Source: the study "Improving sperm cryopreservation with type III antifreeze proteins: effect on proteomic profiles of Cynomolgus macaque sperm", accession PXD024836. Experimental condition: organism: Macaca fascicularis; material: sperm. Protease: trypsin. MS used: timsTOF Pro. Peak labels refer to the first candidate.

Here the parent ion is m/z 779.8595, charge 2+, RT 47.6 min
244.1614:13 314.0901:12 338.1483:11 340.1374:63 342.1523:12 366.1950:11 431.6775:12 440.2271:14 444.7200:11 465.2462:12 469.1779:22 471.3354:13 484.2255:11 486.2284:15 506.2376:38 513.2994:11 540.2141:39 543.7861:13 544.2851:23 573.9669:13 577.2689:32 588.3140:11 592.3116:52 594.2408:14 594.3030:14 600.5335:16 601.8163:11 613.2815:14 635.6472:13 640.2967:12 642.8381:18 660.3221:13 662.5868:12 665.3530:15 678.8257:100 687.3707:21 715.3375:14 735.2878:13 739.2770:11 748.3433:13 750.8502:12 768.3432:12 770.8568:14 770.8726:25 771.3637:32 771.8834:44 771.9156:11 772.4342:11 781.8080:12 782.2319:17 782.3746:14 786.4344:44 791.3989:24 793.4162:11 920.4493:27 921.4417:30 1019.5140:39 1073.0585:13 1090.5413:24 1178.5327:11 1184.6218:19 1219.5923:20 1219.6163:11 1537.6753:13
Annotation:
- b3, 340.1374
- b4, 469.1779
- y4, 506.2376
- b5, 540.2141
- y5, 577.2689
- y6-H2O, 660.3221
- y12^2, 678.8257
- b7, 768.3432
- precursor-H2O^2, 770.8726
- precursor-NH3^2, 771.3637
- y7, 791.3989
- y8, 920.4493
- y9, 1019.5140
- y10, 1090.5413
- y11, 1219.5923
Proposed sequence: MAHEAVELTAAEMR
Probability correct: 99%
Modifications: none
Chemical formula: C64H107N19O22S2
Precursor error: -15.1 ppm
Intensity explained: 40%
Cleavages seen: 8 of 13
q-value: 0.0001
Neutral mass: 1557.704 Da